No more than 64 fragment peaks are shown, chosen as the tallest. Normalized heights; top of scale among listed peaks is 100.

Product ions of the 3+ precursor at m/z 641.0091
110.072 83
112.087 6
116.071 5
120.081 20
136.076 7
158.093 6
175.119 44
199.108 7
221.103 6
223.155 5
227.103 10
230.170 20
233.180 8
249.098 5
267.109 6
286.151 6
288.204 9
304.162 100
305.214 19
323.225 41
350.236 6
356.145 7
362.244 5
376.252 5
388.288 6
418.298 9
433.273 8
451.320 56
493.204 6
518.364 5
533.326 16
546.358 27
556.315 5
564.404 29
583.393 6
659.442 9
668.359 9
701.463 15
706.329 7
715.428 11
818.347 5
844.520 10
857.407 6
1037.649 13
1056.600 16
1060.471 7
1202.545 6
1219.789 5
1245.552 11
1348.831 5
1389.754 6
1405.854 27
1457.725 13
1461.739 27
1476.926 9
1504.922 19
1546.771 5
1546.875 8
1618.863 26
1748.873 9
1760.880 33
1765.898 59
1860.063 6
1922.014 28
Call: (+304.21)-AGLLGQLEEMRDER - almost certain
Bond coverage: 8 of 13 | Protein match: Myosin-6 (LOC103065347, A0A9F5JBQ6) | Location: 741-754 | Organism: Python bivittatus | Neutral mass: 1920.005 Da | Stretches of unproven order: G5-Q6, L7-E9, M10-D12
Assigned peaks: 112.087 [imm(R-NH3)], 158.093 [y1-NH3+], 175.119 [y1+], 286.151 [y2-H2O+], 304.162 [y2+], 305.214 [tag ion], 376.252 [b1+], 433.273 [b2+], 518.364 [a3+], 546.358 [b3+], 659.442 [b4+], 706.329 [y5+], 818.347 [y6-NH3+], 844.520 [b6+], 1060.471 [y8-NH3+], 1245.552 [y10-NH3+]

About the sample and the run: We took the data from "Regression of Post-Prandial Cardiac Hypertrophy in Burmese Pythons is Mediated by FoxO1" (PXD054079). Sample: Python bivittatus. Experimental condition: material: heart ventricle tissue; mixed: pooled feeding timepoints (TMT multiplex). The digest was prepared with trypsin. Mass spectrometer used: Q Exactive HF-X. Fragments with a clear isotope pattern were recalculated as singly charged ions.